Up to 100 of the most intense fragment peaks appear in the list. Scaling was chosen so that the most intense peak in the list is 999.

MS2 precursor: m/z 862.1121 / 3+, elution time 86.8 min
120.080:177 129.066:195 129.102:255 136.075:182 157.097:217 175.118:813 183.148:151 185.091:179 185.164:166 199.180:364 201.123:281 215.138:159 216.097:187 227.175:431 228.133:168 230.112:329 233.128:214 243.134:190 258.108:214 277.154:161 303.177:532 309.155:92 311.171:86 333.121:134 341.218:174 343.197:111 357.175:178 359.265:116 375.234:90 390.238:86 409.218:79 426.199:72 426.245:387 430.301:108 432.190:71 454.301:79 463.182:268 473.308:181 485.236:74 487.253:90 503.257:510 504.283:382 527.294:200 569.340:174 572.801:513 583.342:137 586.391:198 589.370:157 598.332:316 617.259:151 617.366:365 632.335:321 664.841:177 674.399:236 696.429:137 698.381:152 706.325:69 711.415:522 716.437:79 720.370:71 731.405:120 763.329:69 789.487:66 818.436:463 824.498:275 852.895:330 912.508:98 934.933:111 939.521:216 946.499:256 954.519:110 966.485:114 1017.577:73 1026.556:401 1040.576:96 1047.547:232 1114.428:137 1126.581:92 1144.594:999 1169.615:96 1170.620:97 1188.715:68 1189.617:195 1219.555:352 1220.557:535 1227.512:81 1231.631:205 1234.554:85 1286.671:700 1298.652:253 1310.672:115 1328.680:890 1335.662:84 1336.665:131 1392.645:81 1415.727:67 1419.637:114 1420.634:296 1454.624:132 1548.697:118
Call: KQQAIELTQEEPYSDIIATPGPR
Match confidence: secure
Runners-up: nothing close
Precursor error: -1.4 ppm
Share of listed intensity explained: 27%
Bonds covered: 15 of 22
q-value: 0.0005
Observed mass: 2583.314 Da
Assignments: 120.080 (b2-H2O(2+)), 136.075 (imm(Y)), 175.118 (y1), 343.197 (internal-LTQ), 409.218 (y4-NH3), 426.245 (y4), 463.182 (internal-PYSD), 527.294 (y5), 569.340 (b5), 598.332 (y6), 698.381 (b6), 711.415 (y7), 824.498 (y8), 912.508 (b8), 939.521 (y9), 1026.556 (y10), 1040.576 (b9), 1169.615 (b10), 1170.620 (b10 iso1), 1189.617 (y11), 1286.671 (y12), 1298.652 (b11), 1415.727 (y13)

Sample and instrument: Organisms in this study: Homo sapiens and Mus musculus. The peptides come from proteins digested with trypsin. Instrument | Orbitrap Exploris 480.